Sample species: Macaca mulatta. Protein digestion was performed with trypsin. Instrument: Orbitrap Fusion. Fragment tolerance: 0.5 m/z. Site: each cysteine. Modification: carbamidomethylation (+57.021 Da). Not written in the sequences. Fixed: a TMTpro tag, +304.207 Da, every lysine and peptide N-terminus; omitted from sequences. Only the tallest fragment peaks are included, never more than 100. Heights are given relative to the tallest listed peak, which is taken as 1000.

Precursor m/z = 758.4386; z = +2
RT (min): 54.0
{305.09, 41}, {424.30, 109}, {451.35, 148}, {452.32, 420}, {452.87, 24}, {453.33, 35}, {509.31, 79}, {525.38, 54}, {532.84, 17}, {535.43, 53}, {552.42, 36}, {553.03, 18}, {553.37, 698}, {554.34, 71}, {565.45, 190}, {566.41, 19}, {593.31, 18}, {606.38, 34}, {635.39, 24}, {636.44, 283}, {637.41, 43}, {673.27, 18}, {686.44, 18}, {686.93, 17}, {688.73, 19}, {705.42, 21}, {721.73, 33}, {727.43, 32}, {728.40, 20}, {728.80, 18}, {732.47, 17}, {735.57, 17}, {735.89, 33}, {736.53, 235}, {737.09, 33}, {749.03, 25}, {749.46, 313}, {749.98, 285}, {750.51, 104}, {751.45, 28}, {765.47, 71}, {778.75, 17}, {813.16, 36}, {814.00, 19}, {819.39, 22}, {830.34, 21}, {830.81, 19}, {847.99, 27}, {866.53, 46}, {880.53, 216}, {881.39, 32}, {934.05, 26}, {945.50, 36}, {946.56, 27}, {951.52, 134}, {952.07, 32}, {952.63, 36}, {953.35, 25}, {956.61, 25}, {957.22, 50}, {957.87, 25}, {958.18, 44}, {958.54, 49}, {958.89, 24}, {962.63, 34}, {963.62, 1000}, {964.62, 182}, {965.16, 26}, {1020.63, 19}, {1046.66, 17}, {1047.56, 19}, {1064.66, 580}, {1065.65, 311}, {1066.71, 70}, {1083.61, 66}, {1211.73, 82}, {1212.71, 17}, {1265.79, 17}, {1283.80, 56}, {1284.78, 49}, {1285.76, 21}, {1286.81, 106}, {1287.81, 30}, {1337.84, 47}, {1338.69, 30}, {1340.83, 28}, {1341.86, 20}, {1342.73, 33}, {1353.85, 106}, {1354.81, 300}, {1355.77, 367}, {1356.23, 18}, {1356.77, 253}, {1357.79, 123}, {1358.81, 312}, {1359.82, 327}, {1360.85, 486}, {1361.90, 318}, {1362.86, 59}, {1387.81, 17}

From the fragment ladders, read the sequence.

Precursor m/z 758.4386 at 2+ works out to 1514.863 Da neutral mass.

y series, C-terminal residue first, counted from water plus a proton (19.018):
y1 451.35: +432.33 = K(+304.21)
y2 565.45: +114.10 = N
y3 636.44: +70.99 = A
y4 765.47: +129.03 = E
y5 866.53: +101.06 = T
y6 963.62: +97.09 = P
y7 1064.66: +101.04 = T
What remains between the final y ion and the whole peptide (MH+)? 451.21 = F with the terminal +304.21

b series (read from the N-terminus; start 1.007, a proton):
b1 452.32: +451.31 = F with the terminal +304.21
b2 553.37: +101.05 = T
b4 751.45: +198.08 = a mass that would fit P + T, or V + V
b5 880.53: +129.08 = E
b6 951.52: +70.99 = A
The whole peptide (MH+ - H2O) lies 546.34 above the last b ion, matching a mass that would fit K(+304.21) + N

Sequence matched: FTPTEANK (theoretical mass 1514.859 Da).

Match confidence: firm
Peak identities:
ion	m/z
a1	424.30
y1	451.35
b1	452.32
a2	525.38
b2-H2O	535.43
b2	553.37
b2 M+1	554.34
y2	565.45
y2 M+1	566.41
y3	636.44
y3 M+1	637.41
p-H2O++	749.46
b4	751.45
y4	765.47
y5	866.53
b5	880.53
b5 M+1	881.39
y6-H2O	945.50
b6	951.52
y6	963.62
y6 M+1	964.62
y7	1064.66